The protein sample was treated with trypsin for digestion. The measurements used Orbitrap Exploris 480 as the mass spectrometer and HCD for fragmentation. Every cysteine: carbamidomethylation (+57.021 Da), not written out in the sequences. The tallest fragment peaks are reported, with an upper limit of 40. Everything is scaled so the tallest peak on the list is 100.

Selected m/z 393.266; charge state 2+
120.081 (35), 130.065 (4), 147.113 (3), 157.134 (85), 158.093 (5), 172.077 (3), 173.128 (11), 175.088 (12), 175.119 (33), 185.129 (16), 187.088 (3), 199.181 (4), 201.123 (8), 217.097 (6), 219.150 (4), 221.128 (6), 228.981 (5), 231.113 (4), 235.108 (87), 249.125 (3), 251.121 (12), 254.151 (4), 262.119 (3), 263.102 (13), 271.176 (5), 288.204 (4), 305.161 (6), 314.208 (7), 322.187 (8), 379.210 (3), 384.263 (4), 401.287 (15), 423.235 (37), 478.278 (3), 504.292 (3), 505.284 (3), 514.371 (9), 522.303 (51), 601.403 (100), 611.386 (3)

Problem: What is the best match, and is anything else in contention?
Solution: AISILIR - secure

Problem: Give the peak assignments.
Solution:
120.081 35 n/a
130.065 4 n/a
147.113 3 n/a
157.134 85 a(2)
158.093 5 y(1)-NH3
172.077 3 n/a
173.128 11 int(IS-CO)
175.088 12 n/a
175.119 33 y(1)
185.129 16 b(2)
187.088 3 n/a
199.181 4 n/a
201.123 8 int(IS)
217.097 6 n/a
219.150 4 n/a
221.128 6 n/a
228.981 5 n/a
231.113 4 n/a
235.108 87 n/a
249.125 3 n/a
251.121 12 n/a
254.151 4 b(3)-H2O
262.119 3 n/a
263.102 13 n/a
271.176 5 y(2)-NH3
288.204 4 y(2)
305.161 6 n/a
314.208 7 int(ISI)
322.187 8 n/a
379.210 3 n/a
384.263 4 p-H2O^2+
401.287 15 y(3)
423.235 37 n/a
478.278 3 n/a
504.292 3 n/a
505.284 3 n/a
514.371 9 y(4)
522.303 51 n/a
601.403 100 y(5)
611.386 3 n/a

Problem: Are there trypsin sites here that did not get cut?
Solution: None.